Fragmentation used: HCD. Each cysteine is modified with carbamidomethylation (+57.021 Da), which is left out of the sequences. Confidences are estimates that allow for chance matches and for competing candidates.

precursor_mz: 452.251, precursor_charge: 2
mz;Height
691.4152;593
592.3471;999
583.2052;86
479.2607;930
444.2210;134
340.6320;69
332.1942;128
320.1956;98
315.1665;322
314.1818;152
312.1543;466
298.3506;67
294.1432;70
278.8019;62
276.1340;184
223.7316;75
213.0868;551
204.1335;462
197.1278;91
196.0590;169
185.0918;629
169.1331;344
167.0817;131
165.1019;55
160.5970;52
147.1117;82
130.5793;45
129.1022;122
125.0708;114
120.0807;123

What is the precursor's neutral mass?
The value is 902.487 Da, the product of (m/z − 1.00728) and 2.

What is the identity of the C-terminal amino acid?
Lysine, symbol K.

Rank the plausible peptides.
1. DPVLFQGK, 0.99

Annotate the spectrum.
120.08 [imm F]; 129.10 [y1-H2O]; 147.11 [y1]; 169.13 [internal PV-CO]; 185.09 [a2]; 197.13 [internal PV]; 204.13 [y2]; 213.09 [b2]; 276.13 [internal FQ]; 294.14 [b3-H2O]; 312.15 [b3]; 314.18 [y3-H2O]; 315.17 [y3-NH3]; 332.19 [y3]; 479.26 [y4]; 592.35 [y5]; 691.42 [y6]

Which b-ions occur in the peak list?
b2 and b3.

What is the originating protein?
N-acetyl-D-glucosamine kinase (NAGK, Q9UJ70), residues 254 to 261.